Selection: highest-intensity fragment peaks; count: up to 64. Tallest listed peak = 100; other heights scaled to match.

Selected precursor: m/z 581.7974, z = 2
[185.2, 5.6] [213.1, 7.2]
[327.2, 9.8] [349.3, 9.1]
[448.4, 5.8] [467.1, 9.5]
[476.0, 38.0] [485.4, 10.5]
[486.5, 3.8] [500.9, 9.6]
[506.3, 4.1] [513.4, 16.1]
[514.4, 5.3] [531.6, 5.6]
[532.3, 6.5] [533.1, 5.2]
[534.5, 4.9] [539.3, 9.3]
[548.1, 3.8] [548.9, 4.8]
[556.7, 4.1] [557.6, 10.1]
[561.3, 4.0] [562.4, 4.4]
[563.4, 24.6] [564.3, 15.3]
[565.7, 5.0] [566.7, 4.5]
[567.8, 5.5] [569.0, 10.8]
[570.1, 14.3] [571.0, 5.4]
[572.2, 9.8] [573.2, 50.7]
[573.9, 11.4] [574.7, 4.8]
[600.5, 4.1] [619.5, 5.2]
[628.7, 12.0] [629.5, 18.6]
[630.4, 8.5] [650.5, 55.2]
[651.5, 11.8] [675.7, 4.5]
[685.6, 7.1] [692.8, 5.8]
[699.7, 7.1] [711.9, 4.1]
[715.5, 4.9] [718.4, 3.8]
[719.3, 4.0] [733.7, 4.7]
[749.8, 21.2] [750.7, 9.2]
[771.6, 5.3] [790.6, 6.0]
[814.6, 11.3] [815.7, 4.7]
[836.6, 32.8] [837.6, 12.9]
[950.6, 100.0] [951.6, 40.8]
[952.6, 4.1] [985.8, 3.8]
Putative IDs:
* VINWSDVSSR | 0.99
Mods: none
Calculated monoisotopic mass: 1161.5778 Da
Error: +2.1 ppm
Backbone bonds with an ion: 6 of 9
Source protein: Superoxide dismutase (SELMODRAFT_231474, D8RG13)
Protein's organism: Selaginella moellendorffii
Measured neutral mass: 1161.580 Da
Ion assignments: 349.3 -> y3; 448.4 -> y4; 563.4 -> y5; 650.5 -> y6; 836.6 -> y7; 950.6 -> y8; 476.0 -> y8++; 327.2 -> b3; 513.4 -> b4; 600.5 -> b5; 715.5 -> b6; 814.6 -> b7; 467.1 -> y8-H2O++; 485.4 -> a4; 573.2 -> prec-H2O++; 514.4 -> b4 isotope; 651.5 -> y6 isotope; 815.7 -> b7 isotope; 837.6 -> y7 isotope; 951.6 -> y8 isotope

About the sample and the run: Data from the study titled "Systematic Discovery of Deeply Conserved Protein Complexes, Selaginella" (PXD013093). Sample source (organism): Selaginella moellendorffii. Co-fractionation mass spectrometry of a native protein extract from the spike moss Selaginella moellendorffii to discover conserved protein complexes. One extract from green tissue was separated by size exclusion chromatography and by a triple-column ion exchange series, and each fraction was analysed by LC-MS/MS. The sample: run type: fraction series; material: green tissue; extract: native protein extract, size exclusion chromatography; fraction: SEC fraction 23. Cleaved with trypsin. Note that the instrument was Orbitrap Fusion Lumos. Fragment masses are of low resolution, good to about 0.5 m/z.